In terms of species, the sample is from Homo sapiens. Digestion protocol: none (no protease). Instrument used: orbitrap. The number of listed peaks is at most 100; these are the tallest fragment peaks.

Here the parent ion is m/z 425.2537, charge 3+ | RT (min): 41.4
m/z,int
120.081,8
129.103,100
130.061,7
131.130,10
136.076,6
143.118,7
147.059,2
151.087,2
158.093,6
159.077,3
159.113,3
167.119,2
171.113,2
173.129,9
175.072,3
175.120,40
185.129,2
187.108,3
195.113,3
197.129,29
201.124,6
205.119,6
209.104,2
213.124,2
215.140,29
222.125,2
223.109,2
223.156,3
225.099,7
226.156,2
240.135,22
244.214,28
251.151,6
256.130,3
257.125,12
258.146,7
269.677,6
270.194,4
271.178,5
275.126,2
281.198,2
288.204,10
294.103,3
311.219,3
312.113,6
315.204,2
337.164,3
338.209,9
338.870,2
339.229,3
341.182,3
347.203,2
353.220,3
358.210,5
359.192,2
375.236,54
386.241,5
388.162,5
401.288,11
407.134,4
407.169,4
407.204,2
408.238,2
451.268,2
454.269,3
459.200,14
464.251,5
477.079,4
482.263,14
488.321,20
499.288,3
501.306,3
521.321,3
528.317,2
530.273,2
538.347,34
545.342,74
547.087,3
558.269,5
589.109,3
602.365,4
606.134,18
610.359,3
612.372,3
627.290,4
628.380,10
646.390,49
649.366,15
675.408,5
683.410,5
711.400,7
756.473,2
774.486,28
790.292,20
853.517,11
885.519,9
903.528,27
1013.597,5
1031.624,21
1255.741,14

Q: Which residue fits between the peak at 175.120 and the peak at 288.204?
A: Subtraction gives 113.084, which matches the residue mass of leucine or isoleucine (L/I) (113.084).

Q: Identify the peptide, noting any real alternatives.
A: EIKEKTGLSIR [99%]

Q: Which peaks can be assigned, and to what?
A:
143.118	int GL-28
158.093	y1-17
159.077	int TG
171.113	int GL
173.129	int LS-28
175.120	y1
201.124	int LS
215.140	a2
240.135	int KE-18
258.146	int KE
270.194	y2-18
271.178	y2-17
288.204	y2
341.182	int EKT-18
353.220	b3-18
358.210	y3-17
359.192	int EKT
375.236	y3
386.241	int KEK
482.263	b4-18
488.321	y4
528.317	y5-17
545.342	y5
610.359	b5-18
628.380	y6-18
646.390	y6
711.400	b6-18
756.473	y7-18
774.486	y7
885.519	y8-18
903.528	y8
1031.624	y9